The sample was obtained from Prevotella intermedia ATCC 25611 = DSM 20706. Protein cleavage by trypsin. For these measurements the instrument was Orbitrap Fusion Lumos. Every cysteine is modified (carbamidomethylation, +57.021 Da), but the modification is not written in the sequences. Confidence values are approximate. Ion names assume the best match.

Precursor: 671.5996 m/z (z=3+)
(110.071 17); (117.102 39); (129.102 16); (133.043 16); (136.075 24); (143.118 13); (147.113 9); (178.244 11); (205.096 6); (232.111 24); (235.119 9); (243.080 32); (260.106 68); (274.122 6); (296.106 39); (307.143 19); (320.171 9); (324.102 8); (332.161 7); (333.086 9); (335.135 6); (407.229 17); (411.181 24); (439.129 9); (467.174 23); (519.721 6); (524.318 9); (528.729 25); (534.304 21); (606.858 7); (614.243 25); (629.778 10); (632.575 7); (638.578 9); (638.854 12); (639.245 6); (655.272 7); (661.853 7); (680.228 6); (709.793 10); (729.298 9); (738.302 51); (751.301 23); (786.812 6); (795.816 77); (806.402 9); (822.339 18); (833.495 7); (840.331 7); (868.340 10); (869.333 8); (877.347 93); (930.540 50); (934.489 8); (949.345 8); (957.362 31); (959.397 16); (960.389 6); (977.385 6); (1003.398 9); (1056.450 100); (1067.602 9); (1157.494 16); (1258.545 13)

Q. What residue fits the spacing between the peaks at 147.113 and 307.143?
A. The interval measures 160.030 and matches cysteine (C) with carbamidomethylation, residue mass 160.031.

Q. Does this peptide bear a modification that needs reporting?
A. No, nothing to report.

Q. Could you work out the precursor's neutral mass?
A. Mass (neutral) 2011.777 Da, computed as (m/z − 1.00728) × 3.

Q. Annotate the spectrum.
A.
y1 +K	147.113
y2 +C	307.143
y3 +C	467.174
y4 +F	614.243
y5 +H	751.301
y6 +A	822.339
y7 +H	959.397
y8 +P	1056.450
y8^2+	528.729
y9 +T	1157.494
y10 +T	1258.545
y10^2+	629.778
y11^2+ +C	709.793
y12^2+ +G	738.302
y13^2+ +D	795.816
y14^2+ +Y	877.347
y15^3+ +C	638.578
b2 +VC	260.106
y1-H2O	129.102
y12-H2O^2+	729.298
y13-H2O^2+	786.812
y14-H2O^2+	868.340
a2	232.111
int(PH)	235.119
int(CY-CO)	296.106
int(CY)	324.102
int(DGC)	333.086
int(CYD)	439.129
immonium H	110.071
immonium C(cam)	133.043
immonium Y	136.075

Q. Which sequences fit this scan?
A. VCYDGCTTPHAHFCCK
Est. probability: 99%